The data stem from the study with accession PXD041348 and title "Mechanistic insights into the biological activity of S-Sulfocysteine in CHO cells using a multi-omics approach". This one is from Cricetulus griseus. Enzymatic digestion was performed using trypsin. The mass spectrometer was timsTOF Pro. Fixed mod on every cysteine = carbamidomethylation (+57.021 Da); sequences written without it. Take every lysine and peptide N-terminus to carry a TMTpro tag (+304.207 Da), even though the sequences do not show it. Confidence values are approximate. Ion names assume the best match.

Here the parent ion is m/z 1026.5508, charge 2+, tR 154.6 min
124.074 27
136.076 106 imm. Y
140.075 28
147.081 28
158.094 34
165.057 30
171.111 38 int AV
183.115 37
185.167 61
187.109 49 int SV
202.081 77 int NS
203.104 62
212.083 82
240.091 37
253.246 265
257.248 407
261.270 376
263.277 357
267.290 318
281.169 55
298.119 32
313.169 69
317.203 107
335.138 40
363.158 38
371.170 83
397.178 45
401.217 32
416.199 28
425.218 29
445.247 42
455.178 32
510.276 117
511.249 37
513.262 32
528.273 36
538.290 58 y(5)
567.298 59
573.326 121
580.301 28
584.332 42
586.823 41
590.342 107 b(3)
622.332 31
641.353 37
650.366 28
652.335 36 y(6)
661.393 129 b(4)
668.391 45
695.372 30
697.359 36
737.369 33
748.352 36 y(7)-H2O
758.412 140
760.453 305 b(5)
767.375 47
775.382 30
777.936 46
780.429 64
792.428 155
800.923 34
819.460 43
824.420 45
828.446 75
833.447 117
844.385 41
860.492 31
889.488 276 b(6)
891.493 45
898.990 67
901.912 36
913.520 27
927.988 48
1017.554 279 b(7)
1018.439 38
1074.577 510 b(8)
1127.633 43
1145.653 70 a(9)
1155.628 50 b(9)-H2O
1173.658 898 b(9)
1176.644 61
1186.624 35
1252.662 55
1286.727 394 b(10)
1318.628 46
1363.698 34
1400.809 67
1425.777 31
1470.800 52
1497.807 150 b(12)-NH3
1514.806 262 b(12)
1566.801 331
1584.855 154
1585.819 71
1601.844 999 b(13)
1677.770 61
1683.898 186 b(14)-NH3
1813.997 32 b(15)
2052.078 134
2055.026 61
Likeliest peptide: LGDAVEQGVINNSVLGY (prob. 99%)
Elemental formula: C84[13C]7H147N21[15N]2O30
Cleavages seen: 12 of 16
Observed mass: 2051.087 Da
Peptide ends: one end was not made by the enzyme
Residues the ladder does not order: L1-D3, V14-L15, G16-Y17